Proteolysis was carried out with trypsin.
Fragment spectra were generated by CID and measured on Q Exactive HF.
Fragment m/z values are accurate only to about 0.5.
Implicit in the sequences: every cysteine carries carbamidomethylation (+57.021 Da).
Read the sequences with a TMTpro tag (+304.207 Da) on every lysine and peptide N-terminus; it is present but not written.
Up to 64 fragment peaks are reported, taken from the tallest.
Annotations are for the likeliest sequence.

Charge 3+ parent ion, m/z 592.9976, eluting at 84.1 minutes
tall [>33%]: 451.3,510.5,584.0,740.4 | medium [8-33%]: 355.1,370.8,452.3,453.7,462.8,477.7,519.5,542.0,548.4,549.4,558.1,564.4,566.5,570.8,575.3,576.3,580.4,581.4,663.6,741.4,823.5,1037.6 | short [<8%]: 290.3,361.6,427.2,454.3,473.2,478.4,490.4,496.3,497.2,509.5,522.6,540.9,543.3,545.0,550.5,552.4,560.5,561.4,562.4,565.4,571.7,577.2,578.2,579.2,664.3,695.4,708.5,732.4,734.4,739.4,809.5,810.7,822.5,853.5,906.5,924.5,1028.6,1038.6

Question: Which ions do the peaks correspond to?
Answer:
m/z 510.5: b6-18^2
m/z 740.4: y3
m/z 451.3: y1
m/z 580.4: y2
m/z 519.5: b6^2
m/z 370.8: y3^2
m/z 453.7: b5-18^2
m/z 462.8: b5^2
m/z 741.4: y3 iso1
m/z 1037.6: b6
m/z 823.5: b4
m/z 477.7: y5^2
m/z 452.3: y1 iso1
m/z 663.6: b8^2
m/z 542.0: y6^2
m/z 427.2: y4^2
m/z 924.5: b5
m/z 695.4: b3
m/z 1038.6: b6 iso1
m/z 906.5: b5-18
m/z 853.5: y4

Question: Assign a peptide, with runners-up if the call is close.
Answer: YQVQTICEK
How sure: 99%

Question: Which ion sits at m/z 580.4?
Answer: The ion observed at m/z 580.4 is y2. It represents the last 2 residues (EK), charge 1+.

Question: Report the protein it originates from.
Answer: Protein TASOR (TASOR, Q9UK61), residues 189 to 197.

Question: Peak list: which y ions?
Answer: y1, y2, y3, y4, y5 and y6.

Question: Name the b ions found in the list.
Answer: b3, b4, b5, b6 and b8.